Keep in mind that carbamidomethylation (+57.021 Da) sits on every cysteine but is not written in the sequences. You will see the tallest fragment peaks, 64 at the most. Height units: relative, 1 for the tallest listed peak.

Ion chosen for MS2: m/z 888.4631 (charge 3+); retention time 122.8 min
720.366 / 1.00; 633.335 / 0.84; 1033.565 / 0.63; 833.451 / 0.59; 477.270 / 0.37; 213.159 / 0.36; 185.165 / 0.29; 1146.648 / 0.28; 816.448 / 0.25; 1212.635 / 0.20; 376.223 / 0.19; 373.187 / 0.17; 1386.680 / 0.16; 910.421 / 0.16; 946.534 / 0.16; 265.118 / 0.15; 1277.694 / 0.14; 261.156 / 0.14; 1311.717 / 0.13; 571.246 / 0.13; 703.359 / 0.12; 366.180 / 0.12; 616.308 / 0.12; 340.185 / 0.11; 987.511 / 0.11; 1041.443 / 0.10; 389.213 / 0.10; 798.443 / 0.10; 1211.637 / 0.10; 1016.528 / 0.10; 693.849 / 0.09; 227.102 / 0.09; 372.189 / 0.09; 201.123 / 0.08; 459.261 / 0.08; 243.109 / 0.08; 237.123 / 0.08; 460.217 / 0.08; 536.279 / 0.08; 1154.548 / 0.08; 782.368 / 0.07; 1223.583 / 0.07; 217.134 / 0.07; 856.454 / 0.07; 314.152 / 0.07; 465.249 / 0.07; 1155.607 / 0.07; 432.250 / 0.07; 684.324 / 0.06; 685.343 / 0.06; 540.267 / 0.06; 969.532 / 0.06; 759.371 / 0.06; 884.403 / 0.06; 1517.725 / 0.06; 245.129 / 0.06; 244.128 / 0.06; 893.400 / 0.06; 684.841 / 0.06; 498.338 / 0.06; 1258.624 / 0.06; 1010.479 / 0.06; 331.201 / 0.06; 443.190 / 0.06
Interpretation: VLYTPEIAENQQMISLLSPFQNK (0.99)
Formula: C120H191N29O37S
Theoretical neutral mass: 2662.3676 Da
Precursor mass error: -0.1 ppm
Share of listed intensity explained: 76%
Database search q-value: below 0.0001
Protein: Protein UshA (ushA, P07024)
Location: 333-355
Organism: Escherichia coli
Stretches of unproven order: V1-L2, P5-E6, A8-E9, N10-Q11, N22-K23
Fragment matches:
185.165 a2
201.123 internal-IS
213.159 b2
217.134 internal-MI-CO
227.102 internal-PE
237.123 internal-YT-CO
243.109 internal-NQ
244.128 y2-NH3
245.129 internal-MI
261.156 y2
265.118 internal-YT
340.185 internal-PEI
372.189 y3-NH3
373.187 internal-QMI
376.223 b3
389.213 y3
443.190 internal-AENQ
459.261 b4-H2O
460.217 internal-SPFQ
477.270 b4
536.279 y4
540.267 internal-PEIAE
616.308 y5-NH3
633.335 y5
703.359 b6
720.366 y6
798.443 b7-H2O
816.448 b7
833.451 y7
946.534 y8
1016.528 b9
1033.565 y9
1146.648 y10
1258.624 b11
1277.694 y11
1386.680 b12
1517.725 b13

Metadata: Species listed for the study: Escherichia coli and Bacillus subtilis subsp. subtilis 6051-HGW. Recorded for this sample: strain: K12; material: cells; medium: M9 minimal medium with glucose; treatment: glucose-2-13C labeling; dose: 0% 13C2 glucose (natural abundance). The protein sample was treated with trypsin for digestion. Fragmentation was carried out by HCD, with Q Exactive Plus as the instrument.